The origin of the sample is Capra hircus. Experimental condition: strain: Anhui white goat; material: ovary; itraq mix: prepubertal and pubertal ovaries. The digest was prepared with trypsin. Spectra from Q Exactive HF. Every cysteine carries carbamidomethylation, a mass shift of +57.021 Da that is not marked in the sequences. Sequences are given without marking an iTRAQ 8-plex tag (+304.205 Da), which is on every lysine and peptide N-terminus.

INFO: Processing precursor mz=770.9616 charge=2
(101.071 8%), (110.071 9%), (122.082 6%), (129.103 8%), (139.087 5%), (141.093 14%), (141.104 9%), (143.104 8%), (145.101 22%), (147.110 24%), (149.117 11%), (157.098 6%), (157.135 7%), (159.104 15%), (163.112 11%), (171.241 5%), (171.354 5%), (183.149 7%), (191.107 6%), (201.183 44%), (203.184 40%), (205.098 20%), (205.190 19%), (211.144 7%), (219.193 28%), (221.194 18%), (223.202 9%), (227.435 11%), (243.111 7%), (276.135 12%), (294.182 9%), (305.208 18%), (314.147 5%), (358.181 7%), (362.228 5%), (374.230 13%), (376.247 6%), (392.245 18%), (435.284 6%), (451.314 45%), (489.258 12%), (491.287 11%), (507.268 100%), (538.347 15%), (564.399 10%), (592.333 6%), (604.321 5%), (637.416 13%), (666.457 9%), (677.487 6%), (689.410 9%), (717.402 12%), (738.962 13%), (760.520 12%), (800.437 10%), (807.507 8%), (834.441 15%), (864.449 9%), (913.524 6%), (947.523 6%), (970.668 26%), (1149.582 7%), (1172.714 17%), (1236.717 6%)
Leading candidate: SDPIM(ox)LLK
P(correct): 0.99
Backbone bonds with an ion: 7 of 7 | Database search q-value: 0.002
Peak annotations: 305.208 -> intact tag | 392.245 -> b1 | 451.314 -> y1 | 489.258 -> b2-H2O | 507.268 -> b2 | 564.399 -> y2 | 604.321 -> b3 | 677.487 -> y3 | 689.410 -> a4 | 717.402 -> b4 | 738.962 -> prec-CH4SO^2+ | 760.520 -> y4-CH4SO | 800.437 -> b5-CH4SO | 807.507 -> y4-NH3 | 864.449 -> b5 | 913.524 -> b6-CH4SO